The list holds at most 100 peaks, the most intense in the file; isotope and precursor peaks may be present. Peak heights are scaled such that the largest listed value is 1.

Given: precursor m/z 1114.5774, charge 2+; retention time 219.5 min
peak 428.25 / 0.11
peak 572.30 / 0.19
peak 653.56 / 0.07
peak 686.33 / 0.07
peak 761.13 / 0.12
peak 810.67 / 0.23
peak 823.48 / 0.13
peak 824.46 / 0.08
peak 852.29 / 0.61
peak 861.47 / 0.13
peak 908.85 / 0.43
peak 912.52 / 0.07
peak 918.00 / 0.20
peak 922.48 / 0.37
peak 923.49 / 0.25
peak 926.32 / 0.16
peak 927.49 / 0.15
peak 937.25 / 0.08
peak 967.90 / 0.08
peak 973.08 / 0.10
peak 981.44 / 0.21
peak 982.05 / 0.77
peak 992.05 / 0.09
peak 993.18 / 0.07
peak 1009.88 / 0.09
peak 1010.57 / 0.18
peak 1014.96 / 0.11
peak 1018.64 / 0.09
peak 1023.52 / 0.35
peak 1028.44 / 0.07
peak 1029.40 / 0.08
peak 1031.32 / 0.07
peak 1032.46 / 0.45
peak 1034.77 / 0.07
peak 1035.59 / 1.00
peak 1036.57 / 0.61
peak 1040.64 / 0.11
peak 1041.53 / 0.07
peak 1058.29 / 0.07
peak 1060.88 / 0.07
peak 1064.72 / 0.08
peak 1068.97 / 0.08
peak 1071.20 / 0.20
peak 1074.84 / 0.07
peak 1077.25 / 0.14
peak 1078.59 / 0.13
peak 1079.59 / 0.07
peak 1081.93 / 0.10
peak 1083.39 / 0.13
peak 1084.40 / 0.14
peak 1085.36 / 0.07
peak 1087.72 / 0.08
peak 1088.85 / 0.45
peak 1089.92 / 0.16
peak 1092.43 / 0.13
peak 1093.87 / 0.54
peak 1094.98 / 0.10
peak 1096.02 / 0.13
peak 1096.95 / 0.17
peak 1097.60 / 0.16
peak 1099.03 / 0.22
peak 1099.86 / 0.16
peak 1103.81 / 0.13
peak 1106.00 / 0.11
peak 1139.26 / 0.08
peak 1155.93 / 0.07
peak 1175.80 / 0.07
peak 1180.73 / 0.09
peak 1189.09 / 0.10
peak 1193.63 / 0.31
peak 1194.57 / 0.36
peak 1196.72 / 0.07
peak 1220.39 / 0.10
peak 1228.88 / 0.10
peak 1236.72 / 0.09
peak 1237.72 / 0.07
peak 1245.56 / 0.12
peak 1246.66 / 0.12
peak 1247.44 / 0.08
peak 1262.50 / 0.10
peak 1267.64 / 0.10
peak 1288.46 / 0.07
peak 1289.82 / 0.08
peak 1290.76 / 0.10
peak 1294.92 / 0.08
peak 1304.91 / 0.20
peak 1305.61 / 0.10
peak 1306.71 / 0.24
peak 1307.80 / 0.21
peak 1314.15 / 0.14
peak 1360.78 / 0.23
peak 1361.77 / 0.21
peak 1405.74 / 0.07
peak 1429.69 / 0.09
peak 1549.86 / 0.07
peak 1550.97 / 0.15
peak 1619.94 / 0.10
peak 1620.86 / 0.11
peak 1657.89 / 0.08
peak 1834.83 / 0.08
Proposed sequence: [TMT6plex]-VGADNHVLPLDC[Carbamidomethyl]VTLQTF (confidence 99%)
Chemical formula: C96[13C]4H159N24[15N]O30S; Precursor mass error: -4.8 ppm; Bonds covered: 7 of 17; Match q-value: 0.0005; Measured neutral mass: 2227.140 Da; Order taken from the database: V1-D4, P9-D11, C12-V13, T14-F18
Peak identities: y10 1193.63; y11 +L 1306.71; y12 +V 1405.74; b4 572.30; b5 +N 686.33; b6 +H 823.48; b7 +V 922.48; b8 +L 1035.59; b11 +PLD 1360.78; b13 +C[Carbamidomethyl]V 1619.94; y9-H2O 1078.59; b8-NH3 1018.64; b6+i 824.46; b7+i 923.49; b8+i 1036.57; y11+i 1307.80; b11+i 1361.77; b13+i 1620.86

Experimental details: The analysed material came from Rattus norvegicus. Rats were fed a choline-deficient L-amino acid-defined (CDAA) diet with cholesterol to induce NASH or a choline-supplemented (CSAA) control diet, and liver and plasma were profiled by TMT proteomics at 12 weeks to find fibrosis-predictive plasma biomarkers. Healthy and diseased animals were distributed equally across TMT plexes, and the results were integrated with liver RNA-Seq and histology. Sample details: strain: Han Wistar (RjHan:WI); time: 12 weeks on diet; diet: CDAA and CSAA animals mixed in one TMT plex. The proteins had been digested by trypsin. Instrument and fragmentation method: Orbitrap Fusion Lumos, CID. Fragment tolerance: 0.5 m/z.